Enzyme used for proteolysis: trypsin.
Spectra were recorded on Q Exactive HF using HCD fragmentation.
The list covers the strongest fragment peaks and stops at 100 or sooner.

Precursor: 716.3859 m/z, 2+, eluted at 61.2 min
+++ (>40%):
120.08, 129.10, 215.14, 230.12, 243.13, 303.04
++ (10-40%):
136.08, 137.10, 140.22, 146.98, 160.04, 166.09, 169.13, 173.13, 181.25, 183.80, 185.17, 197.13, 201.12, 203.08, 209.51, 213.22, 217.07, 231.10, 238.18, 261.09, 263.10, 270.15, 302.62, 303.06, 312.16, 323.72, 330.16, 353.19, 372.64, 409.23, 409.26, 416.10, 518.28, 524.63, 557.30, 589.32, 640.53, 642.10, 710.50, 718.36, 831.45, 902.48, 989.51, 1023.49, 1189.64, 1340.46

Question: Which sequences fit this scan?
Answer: LESLSAIEAELEK
Match probability: 0.99
Other contenders: -

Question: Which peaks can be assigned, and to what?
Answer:
129.10  y1-H2O+
215.14  a2+
243.13  b2+
312.16  b3-H2O+
330.16  b3+
518.28  y4+
589.32  y5+
718.36  y6+
831.45  y7+
902.48  y8+
989.51  y9+
1189.64  y11+

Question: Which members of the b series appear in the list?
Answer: b2 and b3.

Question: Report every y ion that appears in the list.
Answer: y4, y5, y6, y7, y8, y9 and y11.

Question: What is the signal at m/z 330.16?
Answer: Ion b3+ is the peak at m/z 330.16: the first 3 residues (LES), charge 1+.

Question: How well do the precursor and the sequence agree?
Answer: The m/z calculates to 716.3825, so the error is +4.8 ppm.